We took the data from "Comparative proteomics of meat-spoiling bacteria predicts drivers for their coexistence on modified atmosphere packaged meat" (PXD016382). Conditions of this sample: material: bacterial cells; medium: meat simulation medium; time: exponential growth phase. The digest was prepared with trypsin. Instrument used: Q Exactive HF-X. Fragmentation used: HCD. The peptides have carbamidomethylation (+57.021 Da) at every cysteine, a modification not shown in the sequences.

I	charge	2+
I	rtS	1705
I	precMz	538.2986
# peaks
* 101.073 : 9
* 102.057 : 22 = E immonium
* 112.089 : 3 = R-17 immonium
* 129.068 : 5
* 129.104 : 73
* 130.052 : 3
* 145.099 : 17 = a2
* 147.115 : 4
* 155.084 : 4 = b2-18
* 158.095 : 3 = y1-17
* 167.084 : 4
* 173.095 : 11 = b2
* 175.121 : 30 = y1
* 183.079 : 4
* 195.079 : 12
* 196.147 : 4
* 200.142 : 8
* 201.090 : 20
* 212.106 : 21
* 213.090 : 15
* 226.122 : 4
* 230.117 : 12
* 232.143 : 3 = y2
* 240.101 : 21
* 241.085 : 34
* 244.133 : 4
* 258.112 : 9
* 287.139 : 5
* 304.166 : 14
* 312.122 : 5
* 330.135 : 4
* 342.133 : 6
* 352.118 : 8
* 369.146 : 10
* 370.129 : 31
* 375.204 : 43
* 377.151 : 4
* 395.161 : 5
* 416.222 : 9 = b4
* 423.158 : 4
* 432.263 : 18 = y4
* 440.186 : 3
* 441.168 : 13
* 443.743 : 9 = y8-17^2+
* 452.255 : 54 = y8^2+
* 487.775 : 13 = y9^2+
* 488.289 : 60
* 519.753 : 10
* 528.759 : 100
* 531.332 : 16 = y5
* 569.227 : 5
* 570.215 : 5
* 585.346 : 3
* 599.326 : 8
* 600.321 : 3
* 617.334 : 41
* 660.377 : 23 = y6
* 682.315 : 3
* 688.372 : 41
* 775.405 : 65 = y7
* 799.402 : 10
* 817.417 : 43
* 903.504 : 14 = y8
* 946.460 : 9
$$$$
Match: TAKDEVSLGR (prob. 99%)
Modified residues: none | Theoretical neutral mass: 1074.5669 Da | Bonds covered: 8 of 9 | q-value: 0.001 | From protein: Transcription elongation factor GreA (greA, A0A2R8A0Z4) | Taxon: Carnobacterium divergens | Order not fixed by the main ion series: S7-L8